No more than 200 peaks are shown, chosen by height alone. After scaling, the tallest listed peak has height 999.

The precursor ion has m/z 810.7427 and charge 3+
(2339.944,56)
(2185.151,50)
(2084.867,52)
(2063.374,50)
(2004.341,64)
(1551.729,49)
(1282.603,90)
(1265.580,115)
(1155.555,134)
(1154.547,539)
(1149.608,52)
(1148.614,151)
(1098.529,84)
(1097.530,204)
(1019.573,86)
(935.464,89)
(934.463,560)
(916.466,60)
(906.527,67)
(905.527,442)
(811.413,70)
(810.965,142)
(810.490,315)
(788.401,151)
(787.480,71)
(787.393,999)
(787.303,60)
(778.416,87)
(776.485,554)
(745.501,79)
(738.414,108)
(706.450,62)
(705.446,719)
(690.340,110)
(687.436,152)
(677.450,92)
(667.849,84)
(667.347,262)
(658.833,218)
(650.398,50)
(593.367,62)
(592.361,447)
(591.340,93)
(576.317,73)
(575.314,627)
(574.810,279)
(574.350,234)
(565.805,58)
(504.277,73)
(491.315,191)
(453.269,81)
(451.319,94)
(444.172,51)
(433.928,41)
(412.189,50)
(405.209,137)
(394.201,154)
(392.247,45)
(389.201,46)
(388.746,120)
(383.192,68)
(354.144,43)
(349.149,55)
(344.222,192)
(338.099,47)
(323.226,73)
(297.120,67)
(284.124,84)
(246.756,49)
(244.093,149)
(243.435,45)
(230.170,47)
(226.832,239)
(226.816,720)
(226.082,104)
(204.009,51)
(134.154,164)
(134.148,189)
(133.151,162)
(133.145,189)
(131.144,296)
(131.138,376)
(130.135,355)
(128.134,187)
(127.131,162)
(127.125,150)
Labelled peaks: y3 405.209 | y4 504.277 | y5 575.314 | y6 690.340 | y7 787.393 | y7²⁺ 394.201 | y8 934.463 | y9 1097.530 | y10 1154.547 | y11 1282.603 | b1 392.247 | b2 491.315 | b3 592.361 | b4 705.446 | b5 776.485 | b6 905.527 | b7 1019.573 | b8 1148.614 | y11-NH3 1265.580 | b3-H2O 574.350 | b4-H2O 687.436 | a4 677.450 | int EN-H2O 226.082 | int EN 244.093 | int PDA 284.124 | int QGY 349.149 | int PDAV 383.192 | int AENE 444.172 | tag reporter 127.125 | tag reporter 127.131 | tag reporter 128.134 | tag reporter 130.135 | tag reporter 131.138 | tag reporter 131.144 | tag reporter 133.145 | tag reporter 133.151 | tag reporter 134.148 | tag reporter 134.154 | y5 isotope 576.317 | b3 isotope 593.367 | b4 isotope 706.450 | y7 isotope 788.401 | b6 isotope 906.527 | y8 isotope 935.464 | y9 isotope 1098.529 | b8 isotope 1149.608 | y10 isotope 1155.555
Top candidate: [+304.2071]-SVTLAENEQGYFPDAVTER
Confidence in the match: confident
Other contenders: none
Modified residues: a TMTpro tag on the N-terminus
Elemental formula: C100[13C]7H165N25[15N]2O37
Calculated monoisotopic mass: 2429.2035 Da
Precursor mass error: +1.1 ppm
Explained intensity: 70%

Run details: The proteins were cleaved with trypsin. The mass spectrometer used for acquisition was Orbitrap Fusion Lumos.